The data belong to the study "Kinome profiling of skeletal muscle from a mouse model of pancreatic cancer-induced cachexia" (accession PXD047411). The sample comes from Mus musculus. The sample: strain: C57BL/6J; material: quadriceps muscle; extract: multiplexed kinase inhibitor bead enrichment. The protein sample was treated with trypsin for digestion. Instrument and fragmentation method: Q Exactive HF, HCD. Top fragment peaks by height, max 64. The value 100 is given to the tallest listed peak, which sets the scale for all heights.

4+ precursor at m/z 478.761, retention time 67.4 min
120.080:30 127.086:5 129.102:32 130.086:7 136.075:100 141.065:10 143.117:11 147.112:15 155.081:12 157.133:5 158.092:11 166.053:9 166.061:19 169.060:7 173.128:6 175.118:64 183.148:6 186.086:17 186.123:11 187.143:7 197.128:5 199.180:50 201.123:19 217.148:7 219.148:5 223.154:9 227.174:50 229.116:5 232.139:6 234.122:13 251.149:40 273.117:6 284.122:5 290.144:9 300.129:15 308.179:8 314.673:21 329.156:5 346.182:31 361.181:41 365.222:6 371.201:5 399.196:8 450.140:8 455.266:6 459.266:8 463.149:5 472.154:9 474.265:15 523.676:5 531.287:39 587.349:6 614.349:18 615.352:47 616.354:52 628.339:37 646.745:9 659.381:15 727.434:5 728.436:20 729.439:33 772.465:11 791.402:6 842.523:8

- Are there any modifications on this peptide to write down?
  No.

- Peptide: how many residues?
  17 residues in total.

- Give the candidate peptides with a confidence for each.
  IHPLENGEIHISLINGR - very high, 99%

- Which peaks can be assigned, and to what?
  158.092 is y1-17, 175.118 is y1, 223.154 is a2, 232.139 is y2, 251.149 is b2, 329.156 is y3-17, 346.182 is y3, 455.266 is y8(2+), 459.266 is y4, 474.265 is prec-18(4+), 659.381 is y6, 772.465 is y7

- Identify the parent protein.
  Laminin subunit alpha-2 (Lama2, Q60675), residues 202 to 218.

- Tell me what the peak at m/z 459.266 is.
  m/z 459.266 is assigned as y4, that is, the last 4 residues (INGR), charge 1+.

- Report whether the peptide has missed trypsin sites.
  It has none.